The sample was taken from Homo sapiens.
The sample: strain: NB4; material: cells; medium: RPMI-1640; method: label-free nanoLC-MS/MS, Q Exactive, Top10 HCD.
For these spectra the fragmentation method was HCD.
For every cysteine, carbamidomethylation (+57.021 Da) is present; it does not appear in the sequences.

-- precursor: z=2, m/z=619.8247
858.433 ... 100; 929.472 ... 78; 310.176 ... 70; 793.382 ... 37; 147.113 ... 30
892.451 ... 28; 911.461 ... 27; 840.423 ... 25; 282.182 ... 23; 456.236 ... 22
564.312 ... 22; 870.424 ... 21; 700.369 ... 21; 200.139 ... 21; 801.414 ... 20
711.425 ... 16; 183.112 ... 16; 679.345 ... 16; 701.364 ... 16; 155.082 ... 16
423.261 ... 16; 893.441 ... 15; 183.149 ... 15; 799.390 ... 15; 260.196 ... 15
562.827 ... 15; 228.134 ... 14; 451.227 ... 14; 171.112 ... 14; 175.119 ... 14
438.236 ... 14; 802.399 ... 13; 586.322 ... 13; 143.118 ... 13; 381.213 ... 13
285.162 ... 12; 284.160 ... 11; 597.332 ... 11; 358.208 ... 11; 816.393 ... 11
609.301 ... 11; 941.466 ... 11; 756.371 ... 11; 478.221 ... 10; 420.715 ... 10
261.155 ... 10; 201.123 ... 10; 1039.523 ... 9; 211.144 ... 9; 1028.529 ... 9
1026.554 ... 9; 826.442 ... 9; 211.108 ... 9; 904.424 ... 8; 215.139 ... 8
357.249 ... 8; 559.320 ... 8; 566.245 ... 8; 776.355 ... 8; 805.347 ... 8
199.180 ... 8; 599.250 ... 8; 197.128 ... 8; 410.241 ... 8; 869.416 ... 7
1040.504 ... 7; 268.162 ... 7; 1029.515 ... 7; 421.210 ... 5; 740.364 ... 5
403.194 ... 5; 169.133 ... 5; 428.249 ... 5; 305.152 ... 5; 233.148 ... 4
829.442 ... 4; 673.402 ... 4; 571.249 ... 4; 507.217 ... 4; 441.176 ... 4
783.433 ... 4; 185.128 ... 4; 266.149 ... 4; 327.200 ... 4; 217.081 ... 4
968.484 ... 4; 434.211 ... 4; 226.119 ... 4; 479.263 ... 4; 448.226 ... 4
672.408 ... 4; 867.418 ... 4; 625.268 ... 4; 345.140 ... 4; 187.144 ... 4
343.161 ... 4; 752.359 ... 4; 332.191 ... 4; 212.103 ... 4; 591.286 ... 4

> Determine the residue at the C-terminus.
Lysine, i.e. K.

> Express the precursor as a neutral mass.
1237.635 Da. Working: subtract the proton mass 1.00728 from the m/z, then multiply by 2.

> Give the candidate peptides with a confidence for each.
[-17.0265]-QVVAGTNYYIK
Confidence: 0.99
Not ruled out: none found

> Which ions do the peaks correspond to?
y1 (147.113); y2 (260.196); y3 (423.261); y4 (586.322); y5 (700.369); y6 (801.414); y7 (858.433); y8 (929.472); y9 (1028.529); y10++ (564.312); b2 (211.108); b3 (310.176); b4 (381.213); b5 (438.236); b8 (816.393); y7-H2O (840.423); y7-H2O++ (420.715); y8-H2O (911.461); y8-H2O++ (456.236); b5-NH3 (421.210); a2 (183.112); a3 (282.182); a5 (410.241); int(VA-CO) (143.118); int(VA) (171.112); int(VAG) (228.134); int(VVAG) (327.200); int(NYY) (441.176)

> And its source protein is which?
Cystatin-A (CSTA, P01040), residues 46 to 56.